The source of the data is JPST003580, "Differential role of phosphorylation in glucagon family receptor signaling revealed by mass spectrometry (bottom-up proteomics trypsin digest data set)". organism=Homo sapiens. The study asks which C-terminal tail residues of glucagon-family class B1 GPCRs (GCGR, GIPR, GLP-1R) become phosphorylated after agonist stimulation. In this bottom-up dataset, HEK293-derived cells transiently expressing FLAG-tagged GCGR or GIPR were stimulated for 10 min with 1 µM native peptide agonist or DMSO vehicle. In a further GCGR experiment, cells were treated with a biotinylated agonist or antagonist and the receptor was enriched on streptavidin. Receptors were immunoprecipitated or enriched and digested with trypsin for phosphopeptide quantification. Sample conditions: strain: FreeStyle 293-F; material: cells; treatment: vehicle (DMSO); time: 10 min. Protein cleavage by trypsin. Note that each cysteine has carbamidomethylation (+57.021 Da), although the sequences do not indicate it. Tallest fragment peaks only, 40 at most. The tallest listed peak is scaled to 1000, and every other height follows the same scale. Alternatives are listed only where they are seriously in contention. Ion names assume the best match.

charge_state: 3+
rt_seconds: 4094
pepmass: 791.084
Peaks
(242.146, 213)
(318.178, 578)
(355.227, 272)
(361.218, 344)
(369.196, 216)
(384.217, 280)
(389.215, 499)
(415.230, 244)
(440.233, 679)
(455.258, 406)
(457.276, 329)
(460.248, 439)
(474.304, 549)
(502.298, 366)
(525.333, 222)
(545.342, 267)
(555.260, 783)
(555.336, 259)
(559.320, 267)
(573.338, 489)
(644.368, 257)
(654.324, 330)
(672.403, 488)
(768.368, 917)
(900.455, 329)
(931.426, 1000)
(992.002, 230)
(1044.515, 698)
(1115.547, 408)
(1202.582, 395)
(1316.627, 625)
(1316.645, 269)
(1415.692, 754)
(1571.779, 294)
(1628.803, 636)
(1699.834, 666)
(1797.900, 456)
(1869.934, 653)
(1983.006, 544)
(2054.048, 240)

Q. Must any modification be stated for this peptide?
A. No, there is none to report.

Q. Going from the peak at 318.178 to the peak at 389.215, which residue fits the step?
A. Here the gap is 71.037, a match for alanine (A) with its residue mass of 71.037.

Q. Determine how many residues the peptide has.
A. It has 24 residues.

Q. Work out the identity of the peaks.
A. y3 at 369.196; y4 at 440.233; y5 at 555.260; y6 at 654.324; y7 at 768.368; y8 at 931.426; y9 at 1044.515; y10 at 1115.547; y11 at 1202.582; y12 at 1316.627; y13 at 1415.692; y15 at 1571.779; y16 at 1628.803; y17 at 1699.834; y19 at 1869.934; y21 at 2054.048; b3 at 318.178; b4 at 389.215; b5 at 502.298; b6 at 573.338; b7 at 672.403; a4 at 361.218; a5 at 474.304; a6 at 545.342; GLA internal at 242.146

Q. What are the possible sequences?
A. FGLALAVAGGVVNSALYNVDAGHR
P(correct): 0.99